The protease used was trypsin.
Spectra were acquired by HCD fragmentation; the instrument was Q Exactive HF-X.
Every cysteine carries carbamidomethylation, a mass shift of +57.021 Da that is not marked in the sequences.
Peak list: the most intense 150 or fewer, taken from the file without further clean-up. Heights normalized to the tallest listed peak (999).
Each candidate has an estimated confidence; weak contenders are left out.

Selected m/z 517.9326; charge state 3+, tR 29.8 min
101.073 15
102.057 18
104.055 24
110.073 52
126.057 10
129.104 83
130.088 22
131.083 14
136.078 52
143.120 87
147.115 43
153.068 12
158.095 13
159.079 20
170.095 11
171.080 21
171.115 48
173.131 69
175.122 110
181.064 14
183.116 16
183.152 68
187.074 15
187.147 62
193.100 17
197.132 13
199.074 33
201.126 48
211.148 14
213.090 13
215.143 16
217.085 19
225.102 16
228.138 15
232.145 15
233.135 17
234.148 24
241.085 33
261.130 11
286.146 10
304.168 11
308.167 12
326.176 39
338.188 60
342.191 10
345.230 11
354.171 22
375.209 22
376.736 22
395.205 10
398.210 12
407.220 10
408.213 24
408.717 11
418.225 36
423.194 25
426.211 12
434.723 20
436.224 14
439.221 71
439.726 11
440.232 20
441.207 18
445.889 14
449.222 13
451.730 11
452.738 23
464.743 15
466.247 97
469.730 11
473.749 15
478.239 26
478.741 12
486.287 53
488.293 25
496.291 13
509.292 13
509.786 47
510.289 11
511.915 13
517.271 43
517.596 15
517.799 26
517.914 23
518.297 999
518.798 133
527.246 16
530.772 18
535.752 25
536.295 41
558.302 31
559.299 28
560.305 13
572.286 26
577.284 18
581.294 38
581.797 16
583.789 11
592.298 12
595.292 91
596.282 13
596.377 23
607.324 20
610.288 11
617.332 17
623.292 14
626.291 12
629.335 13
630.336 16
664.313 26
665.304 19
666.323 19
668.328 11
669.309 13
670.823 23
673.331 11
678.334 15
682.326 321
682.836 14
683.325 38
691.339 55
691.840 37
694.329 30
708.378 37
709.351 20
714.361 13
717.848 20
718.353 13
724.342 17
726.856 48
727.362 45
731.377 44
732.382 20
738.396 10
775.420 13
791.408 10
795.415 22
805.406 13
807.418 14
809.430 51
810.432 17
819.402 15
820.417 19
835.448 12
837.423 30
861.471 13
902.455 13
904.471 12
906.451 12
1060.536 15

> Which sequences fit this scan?
VAGYTGGHTTAPTYR (confident, 99%)

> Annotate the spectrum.
110.073  imm(H)
136.078  imm(Y)
143.120  a2
158.095  y1-NH3
171.115  b2
175.122  y1
228.138  b3
304.168  y5(2+)
338.188  y2
464.743  y8-H2O(2+)
473.749  y8(2+)
530.772  y10(2+)
536.295  y4
572.286  y11-H2O(2+)
581.294  y11(2+)
581.797  y11(2+) M+1
607.324  y5
691.339  y13(2+)
691.840  y13(2+) M+1
708.378  y6
717.848  y14-H2O(2+)
718.353  y14-H2O(2+) M+1
726.856  y14(2+)
727.362  y14(2+) M+1
809.430  y7
810.432  y7 M+1
1060.536  y10

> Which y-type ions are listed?
y1, y2, y4, y5, y6, y7, y8, y10, y11, y13 and y14.

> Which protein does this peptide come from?
Peptide methionine sulfoxide reductase MsrA (msrA, A0A7Z8CZE0, Carnobacterium divergens), residues 33 to 47.

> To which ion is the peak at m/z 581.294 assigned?
The annotation at m/z 581.294 is y11(2+), which stands for the last 11 residues (TGGHTTAPTYR), charge 2+.